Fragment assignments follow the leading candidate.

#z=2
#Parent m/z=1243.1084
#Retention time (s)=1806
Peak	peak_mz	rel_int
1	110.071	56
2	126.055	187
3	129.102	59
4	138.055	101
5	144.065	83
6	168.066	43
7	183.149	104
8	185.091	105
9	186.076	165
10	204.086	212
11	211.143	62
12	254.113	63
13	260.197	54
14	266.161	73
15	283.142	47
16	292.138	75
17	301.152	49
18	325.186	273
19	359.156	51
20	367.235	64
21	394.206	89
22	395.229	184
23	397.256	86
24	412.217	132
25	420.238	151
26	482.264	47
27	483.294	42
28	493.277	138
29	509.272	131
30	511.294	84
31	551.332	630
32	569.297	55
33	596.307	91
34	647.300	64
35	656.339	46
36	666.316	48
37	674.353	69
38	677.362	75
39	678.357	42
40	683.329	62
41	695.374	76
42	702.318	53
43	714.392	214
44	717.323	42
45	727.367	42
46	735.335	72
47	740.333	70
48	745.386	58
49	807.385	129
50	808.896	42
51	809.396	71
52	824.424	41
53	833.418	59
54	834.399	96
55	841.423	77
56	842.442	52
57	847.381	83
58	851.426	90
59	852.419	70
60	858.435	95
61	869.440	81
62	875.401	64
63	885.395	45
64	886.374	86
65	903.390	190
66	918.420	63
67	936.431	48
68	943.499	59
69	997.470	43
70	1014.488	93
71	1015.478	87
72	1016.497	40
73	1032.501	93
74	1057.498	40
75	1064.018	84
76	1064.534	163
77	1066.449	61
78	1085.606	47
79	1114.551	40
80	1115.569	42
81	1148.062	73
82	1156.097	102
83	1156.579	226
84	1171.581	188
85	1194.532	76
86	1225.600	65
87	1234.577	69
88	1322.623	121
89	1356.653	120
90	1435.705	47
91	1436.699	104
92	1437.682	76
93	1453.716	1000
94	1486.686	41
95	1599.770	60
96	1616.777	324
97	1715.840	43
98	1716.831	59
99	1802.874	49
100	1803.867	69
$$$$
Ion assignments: imm. H at 110.071; int(PI-CO) at 183.149; int(SP) at 185.091; int(PI) at 211.143; b_3-H2O at 254.113; y_2 at 260.197; int(HK) at 266.161; int(PGQ) at 283.142; int(PGH) at 292.138; int(NSV) at 301.152; int(PIN) at 325.186; b_4 at 359.156; int(PSPI) at 395.229; y_3 at 397.256; int(SPIN) at 412.217; int(PGHK) at 420.238; int(PSPIN) at 509.272; y_5 at 551.332; b_6 at 569.297; int(PSPINS) at 596.307; b_7-NH3 at 666.316; int(PINSVY) at 674.353; b_7 at 683.329; y_6 at 714.392; y_14^2 at 727.367; y_15^2 at 808.896; y_15^2+i at 809.396; y_7 at 842.442; b_9-H2O at 851.426; b_9-NH3 at 852.419; y_16^2 at 858.435; b_9 at 869.440; y_8 at 943.499; b_10-H2O at 1014.488; b_10-NH3 at 1015.478; b_10 at 1032.501; y_20^2 at 1064.018; y_10 at 1114.551; y_22^2 at 1156.097; y_11 at 1171.581; prec-NH3^2 at 1234.577; y_13 at 1356.653; y_14-H2O at 1435.705; y_14-NH3 at 1436.699; y_14 at 1453.716; y_15-NH3 at 1599.770; y_15 at 1616.777; y_16 at 1715.840; y_16+i at 1716.831; y_17 at 1802.874; y_17+i at 1803.867
Assignment: SSPSPINSVYPGQGGNTQYPGHKI [99%]
Modified residues: none | Chemical formula: C109H165N31O36 | Calculated mass: 2484.2034 Da | Matched intensity: 60% | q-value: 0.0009 | Source protein: Protein TFG isoform X1 (LOC103506133, A0A1S3CVP0) | Position in protein: 313-336 | Residues whose order the peaks leave open: P3-S4, P5-I6, G12-Q13, G15-N16, P20-G21, K23-I24

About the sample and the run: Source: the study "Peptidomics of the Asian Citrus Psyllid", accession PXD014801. Sample: Diaphorina citri. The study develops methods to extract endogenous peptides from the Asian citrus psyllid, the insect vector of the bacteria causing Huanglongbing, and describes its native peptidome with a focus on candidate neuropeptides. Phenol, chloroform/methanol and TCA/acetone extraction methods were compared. Note that the peptides were measured with no protease digestion. The mass spectrometer used for acquisition was Orbitrap Fusion Lumos.